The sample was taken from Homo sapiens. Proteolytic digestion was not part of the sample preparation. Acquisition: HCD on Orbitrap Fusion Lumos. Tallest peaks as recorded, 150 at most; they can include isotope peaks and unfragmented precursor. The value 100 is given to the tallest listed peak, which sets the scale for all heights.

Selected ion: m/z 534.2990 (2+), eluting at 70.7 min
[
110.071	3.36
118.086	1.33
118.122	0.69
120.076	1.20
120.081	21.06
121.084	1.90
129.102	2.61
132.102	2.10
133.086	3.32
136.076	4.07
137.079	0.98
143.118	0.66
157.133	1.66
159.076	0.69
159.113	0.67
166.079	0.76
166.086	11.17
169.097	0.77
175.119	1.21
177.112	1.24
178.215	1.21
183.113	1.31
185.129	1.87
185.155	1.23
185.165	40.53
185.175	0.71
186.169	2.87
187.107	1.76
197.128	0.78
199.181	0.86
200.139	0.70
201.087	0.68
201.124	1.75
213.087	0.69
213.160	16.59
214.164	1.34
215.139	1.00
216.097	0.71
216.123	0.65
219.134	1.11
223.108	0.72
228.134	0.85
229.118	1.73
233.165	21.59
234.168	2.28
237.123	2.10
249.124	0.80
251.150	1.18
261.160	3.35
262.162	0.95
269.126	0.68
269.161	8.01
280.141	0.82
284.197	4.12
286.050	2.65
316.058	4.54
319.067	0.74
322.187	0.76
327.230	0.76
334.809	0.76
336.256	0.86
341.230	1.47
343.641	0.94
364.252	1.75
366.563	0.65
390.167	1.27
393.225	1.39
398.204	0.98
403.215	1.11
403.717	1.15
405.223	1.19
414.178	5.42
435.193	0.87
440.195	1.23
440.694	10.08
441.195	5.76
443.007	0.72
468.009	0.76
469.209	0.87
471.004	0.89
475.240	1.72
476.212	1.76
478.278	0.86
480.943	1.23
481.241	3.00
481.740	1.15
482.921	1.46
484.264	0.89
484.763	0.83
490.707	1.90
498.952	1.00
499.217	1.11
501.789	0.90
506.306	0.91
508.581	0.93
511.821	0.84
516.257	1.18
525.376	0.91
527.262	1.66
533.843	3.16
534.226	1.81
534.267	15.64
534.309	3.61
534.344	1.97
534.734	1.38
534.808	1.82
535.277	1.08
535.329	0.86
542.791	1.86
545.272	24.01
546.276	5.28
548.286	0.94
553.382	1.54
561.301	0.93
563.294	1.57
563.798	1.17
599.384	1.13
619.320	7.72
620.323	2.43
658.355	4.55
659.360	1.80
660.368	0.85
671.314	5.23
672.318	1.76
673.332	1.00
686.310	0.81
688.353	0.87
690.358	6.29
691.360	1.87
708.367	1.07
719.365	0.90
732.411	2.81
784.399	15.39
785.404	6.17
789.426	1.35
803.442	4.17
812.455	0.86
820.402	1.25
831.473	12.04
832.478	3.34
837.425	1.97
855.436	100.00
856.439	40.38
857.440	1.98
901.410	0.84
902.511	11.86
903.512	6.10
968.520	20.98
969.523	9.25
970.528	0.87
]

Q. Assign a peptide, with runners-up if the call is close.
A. VLAIRYDAF
Reliability: 0.99
Alternatives: none close

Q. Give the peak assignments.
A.
  120.081 Imm-F
  121.084 Imm-F isotope
  136.076 Imm-Y
  137.079 Imm-Y isotope
  157.133 internal-LA-CO
  166.086 y1
  185.129 internal-LA
  185.165 a2
  186.169 a2 isotope
  213.160 b2
  214.164 b2 isotope
  237.123 y2
  284.197 b3
  341.230 internal-AIR
  548.286 internal-IRYD
  553.382 b5
  671.314 y5
  672.318 y5 isotope
  784.399 y6
  785.404 y6 isotope
  831.473 b7
  832.478 b7 isotope
  837.425 y7-H2O
  855.436 y7
  856.439 y7 isotope
  857.440 y7 2nd isotope
  902.511 b8
  903.512 b8 isotope
  968.520 y8
  969.523 y8 isotope
  970.528 y8 2nd isotope

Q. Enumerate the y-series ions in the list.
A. y1, y2, y5, y6, y7 and y8.